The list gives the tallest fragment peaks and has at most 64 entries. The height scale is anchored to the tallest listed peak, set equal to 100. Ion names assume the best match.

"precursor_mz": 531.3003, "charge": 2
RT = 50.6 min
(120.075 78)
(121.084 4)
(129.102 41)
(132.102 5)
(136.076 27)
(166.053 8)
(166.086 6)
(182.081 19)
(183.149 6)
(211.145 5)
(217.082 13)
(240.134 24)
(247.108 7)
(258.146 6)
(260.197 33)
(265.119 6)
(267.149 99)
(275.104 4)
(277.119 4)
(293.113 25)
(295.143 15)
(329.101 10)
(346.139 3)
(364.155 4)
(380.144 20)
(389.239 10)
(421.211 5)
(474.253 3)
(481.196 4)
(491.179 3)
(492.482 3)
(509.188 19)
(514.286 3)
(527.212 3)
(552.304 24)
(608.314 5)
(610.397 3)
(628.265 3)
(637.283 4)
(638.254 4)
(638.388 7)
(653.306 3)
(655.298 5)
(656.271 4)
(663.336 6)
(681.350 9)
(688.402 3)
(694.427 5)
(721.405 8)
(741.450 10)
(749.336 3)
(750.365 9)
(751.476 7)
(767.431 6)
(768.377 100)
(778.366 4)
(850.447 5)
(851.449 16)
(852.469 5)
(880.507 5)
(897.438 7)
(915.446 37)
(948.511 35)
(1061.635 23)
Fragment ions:
y1 +Y	182.081
y7	851.449
y8 +P	948.511
b2 +LP	211.145
b6	638.388
b7 +L	751.476
b8 +E	880.507
y2-H2O	293.113
a2	183.149
a6	610.397
imm. Y	136.076
Proposed peptide: LPLKDALEY (0.98)
Elemental formula: C50H80N10O15
Monoisotopic mass: 1060.5805 Da
Mass error: +5.3 ppm
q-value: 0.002
Neutral mass: 1060.586 Da
Residues the ladder does not order: L3-A6

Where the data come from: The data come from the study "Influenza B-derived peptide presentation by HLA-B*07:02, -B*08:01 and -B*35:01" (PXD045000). The sample derives from Homo sapiens. Experimental condition: strain: C1R.B*35:01; material: B-lymphoblastoid cells; genotype: transfected with HLA-B*35:01; treatment: uninfected; extract: HLA class I peptides immunopurified with W6/32 antibody; fraction: pool 2. The peptides were not produced by a protease digestion step. Tandem mass spectra were obtained on Q Exactive.